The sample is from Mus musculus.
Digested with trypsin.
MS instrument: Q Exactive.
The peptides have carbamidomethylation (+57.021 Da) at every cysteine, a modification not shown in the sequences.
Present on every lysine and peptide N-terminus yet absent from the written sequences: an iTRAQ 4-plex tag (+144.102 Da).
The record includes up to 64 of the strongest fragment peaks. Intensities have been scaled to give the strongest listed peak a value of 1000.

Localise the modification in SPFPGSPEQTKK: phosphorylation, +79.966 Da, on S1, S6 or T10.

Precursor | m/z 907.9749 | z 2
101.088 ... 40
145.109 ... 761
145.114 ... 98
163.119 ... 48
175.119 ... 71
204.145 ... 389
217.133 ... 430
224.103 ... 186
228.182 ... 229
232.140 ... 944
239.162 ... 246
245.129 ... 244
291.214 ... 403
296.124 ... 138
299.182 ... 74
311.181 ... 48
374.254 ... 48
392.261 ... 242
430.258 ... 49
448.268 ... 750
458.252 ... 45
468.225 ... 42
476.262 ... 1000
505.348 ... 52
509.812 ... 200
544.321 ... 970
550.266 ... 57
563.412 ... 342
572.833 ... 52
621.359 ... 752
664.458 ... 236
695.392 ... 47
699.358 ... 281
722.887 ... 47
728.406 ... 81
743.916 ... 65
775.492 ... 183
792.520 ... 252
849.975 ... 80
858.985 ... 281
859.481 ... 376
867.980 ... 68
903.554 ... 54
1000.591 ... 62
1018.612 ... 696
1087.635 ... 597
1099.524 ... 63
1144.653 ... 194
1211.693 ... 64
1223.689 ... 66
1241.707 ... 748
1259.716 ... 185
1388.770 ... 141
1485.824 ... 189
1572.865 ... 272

y3 at 664.458, y4 at 792.520 and y6 at 1018.612 can be matched with the modification on S6, but not with it on T10. Localization to S6 is in line with b1 at 232.140 and b3 at 476.262; localization to S1 is not. The modification is on S6: SPFPGS(ph)PEQTKK.

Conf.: confident, 99%
Peak labels: tag ion = 145.11, a1 = 204.15, internal PF-CO = 217.13, b1 = 232.14, internal PF = 245.13, y1 = 291.21, b2-H2O = 311.18, internal TK = 374.25, a3 = 448.27, b3-H2O = 458.25, b3 = 476.26, y6++ = 509.81, y7-H3PO4++ = 544.32, y2 = 563.41, y8-H3PO4++ = 572.83, y9-H3PO4++ = 621.36, y3 = 664.46, b6-H3PO4 = 699.36, internal PEQTK = 728.41, y4-NH3 = 775.49, y4 = 792.52, prec-H3PO4++ = 858.99, prec-H3PO4++ isotope = 859.48, y5-H2O = 903.55, y6 = 1018.61, y7-H3PO4 = 1087.64, y8-H3PO4 = 1144.65, y9-H3PO4 = 1241.71, y10-H3PO4 = 1388.77, y11-H3PO4 = 1485.82